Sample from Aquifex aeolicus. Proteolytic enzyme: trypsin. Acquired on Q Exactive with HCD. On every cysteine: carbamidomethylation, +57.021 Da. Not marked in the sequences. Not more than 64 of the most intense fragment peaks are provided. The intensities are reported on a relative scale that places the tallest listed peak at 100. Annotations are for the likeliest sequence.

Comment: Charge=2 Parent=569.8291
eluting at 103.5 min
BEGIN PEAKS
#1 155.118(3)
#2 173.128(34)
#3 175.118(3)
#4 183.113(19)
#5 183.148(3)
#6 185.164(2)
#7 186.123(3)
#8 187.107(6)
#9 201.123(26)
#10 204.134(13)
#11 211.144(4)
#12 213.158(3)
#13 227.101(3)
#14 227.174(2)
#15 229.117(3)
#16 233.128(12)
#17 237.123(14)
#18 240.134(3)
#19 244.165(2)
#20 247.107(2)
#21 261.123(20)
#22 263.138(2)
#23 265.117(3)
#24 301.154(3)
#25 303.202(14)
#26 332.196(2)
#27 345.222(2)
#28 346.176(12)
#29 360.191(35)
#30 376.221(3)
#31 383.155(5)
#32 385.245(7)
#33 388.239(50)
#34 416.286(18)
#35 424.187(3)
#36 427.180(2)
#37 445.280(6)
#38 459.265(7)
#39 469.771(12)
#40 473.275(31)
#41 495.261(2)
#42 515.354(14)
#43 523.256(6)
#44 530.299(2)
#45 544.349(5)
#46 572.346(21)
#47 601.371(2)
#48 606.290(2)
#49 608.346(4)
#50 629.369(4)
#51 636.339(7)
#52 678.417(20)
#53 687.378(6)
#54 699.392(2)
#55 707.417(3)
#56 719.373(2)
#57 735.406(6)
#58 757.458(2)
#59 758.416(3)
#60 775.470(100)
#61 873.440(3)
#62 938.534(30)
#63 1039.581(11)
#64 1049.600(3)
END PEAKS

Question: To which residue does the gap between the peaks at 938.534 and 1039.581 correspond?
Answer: Subtraction gives 101.047, which matches the residue mass of threonine (T) (101.048).

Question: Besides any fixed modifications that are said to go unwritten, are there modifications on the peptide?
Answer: No reportable modification.

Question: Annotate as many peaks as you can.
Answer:
204.13 y2
303.20 y3
416.29 y4
515.35 y5
678.42 y6
775.47 y7
388.24 y7 2+
938.53 y8
469.77 y8 2+
1039.58 y9
201.12 b2
186.12 y2-H2O
187.11 y2-NH3
183.11 b2-H2O
346.18 b3-H2O
606.29 b5-H2O
173.13 a2
185.16 internal VL-CO
213.16 internal VL
233.13 internal YP-CO
237.12 internal TY-CO
247.11 internal TY-H2O
261.12 internal YP
263.14 internal YV
265.12 internal TY
360.19 internal PYV
376.22 internal YVL
424.19 internal YPY
473.28 internal PYVL
523.26 internal YPYV
572.35 internal PYVLV
629.37 internal PYVLVG

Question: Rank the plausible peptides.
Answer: VTYPYVLVGK (prob. 99%)

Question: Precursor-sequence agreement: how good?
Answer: Calculation gives m/z 569.8290, hence an error of +0.2 ppm.

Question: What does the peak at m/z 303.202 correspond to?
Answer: The signal at m/z 303.202 corresponds to y3, namely the last 3 residues (VGK), charge 1+.